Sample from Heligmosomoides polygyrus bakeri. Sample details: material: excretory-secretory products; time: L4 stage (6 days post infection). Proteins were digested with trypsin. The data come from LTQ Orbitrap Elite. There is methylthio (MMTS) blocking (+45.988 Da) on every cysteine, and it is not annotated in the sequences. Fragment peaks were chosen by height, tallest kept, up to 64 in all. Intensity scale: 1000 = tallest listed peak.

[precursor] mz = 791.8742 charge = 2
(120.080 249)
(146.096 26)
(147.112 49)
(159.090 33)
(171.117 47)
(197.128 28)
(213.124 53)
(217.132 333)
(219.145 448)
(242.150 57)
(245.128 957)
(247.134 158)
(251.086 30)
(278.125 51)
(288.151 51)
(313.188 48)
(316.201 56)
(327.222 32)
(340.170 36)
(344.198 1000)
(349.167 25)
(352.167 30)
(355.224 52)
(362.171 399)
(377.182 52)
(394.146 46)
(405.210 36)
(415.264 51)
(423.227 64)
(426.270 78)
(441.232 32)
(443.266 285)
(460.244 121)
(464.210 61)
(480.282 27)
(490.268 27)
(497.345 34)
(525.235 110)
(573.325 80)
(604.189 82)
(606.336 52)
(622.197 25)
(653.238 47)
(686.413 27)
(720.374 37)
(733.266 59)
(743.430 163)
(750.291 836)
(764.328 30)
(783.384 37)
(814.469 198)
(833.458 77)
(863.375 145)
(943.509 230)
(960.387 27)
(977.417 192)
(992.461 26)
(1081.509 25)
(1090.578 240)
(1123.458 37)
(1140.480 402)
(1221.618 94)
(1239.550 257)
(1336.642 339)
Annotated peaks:
344.198: b3
245.128: b2
750.291: y7
1140.480: y10
217.132: a2
443.266: b4
1239.550: y11
120.080: immonium F
977.417: y9
863.375: y8
604.189: internal PGANCD
833.458: b7
733.266: y7-NH3
316.201: a3
377.182: internal VYN
147.112: y1
653.238: y6
1123.458: y10-NH3
720.374: b6
490.268: internal VYNL
960.387: y9-NH3
146.096: a1
Ranking:
#1 (+26)-FAVVYNLPGANCDK, probability 0.90
PTMs: an acetaldehyde adduct on the N-terminus; Calculated mass: 1581.7320 Da; Matched intensity: 58%; Backbone bonds with an ion: 8 of 13; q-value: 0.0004; Taxon: Heligmosomoides polygyrus; Neutral mass: 1581.734 Da; Residues whose order the peaks leave open: F1-A2, G9-D13